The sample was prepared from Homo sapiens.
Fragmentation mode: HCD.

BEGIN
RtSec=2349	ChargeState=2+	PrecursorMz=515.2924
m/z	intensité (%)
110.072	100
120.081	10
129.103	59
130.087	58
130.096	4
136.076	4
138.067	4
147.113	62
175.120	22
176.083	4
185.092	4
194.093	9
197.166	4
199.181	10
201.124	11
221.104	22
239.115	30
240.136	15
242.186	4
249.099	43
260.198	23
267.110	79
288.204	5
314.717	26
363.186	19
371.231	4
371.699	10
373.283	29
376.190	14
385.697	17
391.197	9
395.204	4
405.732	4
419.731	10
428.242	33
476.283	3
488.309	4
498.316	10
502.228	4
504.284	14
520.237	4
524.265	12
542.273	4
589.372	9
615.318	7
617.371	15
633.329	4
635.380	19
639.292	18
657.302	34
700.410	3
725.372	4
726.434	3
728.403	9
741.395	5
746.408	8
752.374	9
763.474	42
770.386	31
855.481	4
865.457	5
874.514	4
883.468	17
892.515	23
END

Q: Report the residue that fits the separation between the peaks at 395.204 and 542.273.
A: Gap of 147.069 observed, consistent with residue mass 147.068 for phenylalanine (F).

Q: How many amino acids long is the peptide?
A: A total of 8 residues.

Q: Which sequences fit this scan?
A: HEKFDLLK, high, 99%

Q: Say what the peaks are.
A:
y1 147.113
y2 260.198
y3 373.283
y4 488.309
y5 635.380
y6 763.474
y7 892.515
b2 267.110
b3 395.204
b4 542.273
b5 657.302
b6 770.386
b6++ 385.697
b7 883.468
y1-H2O 129.103
y1-NH3 130.087
y2-H2O 242.186
y5-H2O 617.371
y7-H2O 874.514
b2-H2O 249.099
b4-H2O 524.265
b5-H2O 639.292
b6-H2O 752.374
b7-H2O 865.457
a2 239.115
a7 855.481
int FDL 376.190
int KFD 391.197
int KFDL 504.284
immonium H 110.072
immonium F 120.081

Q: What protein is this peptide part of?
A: Septin-11 (SEPTIN11, Q9NVA2), residues 364 to 371.